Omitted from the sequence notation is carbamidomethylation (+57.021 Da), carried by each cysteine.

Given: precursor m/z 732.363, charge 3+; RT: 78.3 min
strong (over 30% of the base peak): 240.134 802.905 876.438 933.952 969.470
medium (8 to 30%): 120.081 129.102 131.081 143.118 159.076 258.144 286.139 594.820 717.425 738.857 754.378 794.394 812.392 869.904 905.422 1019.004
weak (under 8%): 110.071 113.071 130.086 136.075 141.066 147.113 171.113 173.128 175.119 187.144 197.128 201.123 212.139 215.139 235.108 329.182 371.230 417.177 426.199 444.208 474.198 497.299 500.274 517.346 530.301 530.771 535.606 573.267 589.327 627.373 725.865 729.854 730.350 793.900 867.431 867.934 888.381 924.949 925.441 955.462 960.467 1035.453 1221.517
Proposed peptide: GTVADFPGFDERADAETLRK
Confidence in the match: very strong
Next best: -
PTMs: none; Elemental formula: C95H147N27O33; Calculated monoisotopic mass: 2194.0655 Da; Explained intensity: 79%; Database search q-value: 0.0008; Species: Bos taurus
Peak annotations:
  802.91 y14 2+
  876.44 y15 2+
  969.47 y17 2+
  240.13 b3-H2O
  933.95 y16 2+
  594.82 y10 2+
  120.08 imm F
  717.43 y6
  286.14 internal-VAD
  129.10 y1-H2O
  794.39 y14-NH3 2+
  159.08 b2
  754.38 y13 2+
  258.14 b3
  1019.00 y18 2+
  143.12 internal-VA-CO
  131.08 a2
  867.93 y15-H2O 2+ iso1
  141.07 b2-H2O
  925.44 y16-NH3 2+
  960.47 y17-H2O 2+
  171.11 internal-VA
  173.13 internal-TV-CO
  215.14 internal-TL
  147.11 y1
  867.43 y15-H2O 2+
  517.35 y4
  201.12 internal-TV
  426.20 b5-H2O
  329.18 b4
  793.90 y14-H2O 2+
  573.27 b6-H2O
  530.30 y9 2+
  187.14 internal-TL-CO
  444.21 b5
  197.13 internal-TL-H2O
  725.87 y12 2+
  924.95 y16-H2O 2+
  417.18 internal-DFPG
  130.09 y1-NH3

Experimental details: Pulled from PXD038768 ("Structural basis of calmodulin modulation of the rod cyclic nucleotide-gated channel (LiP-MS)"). Source species: Bos taurus. Sample details: material: rod outer segment membranes. Peptides were produced with trypsin as the protease. Which instrument and fragmentation? Orbitrap Exploris 480 and HCD.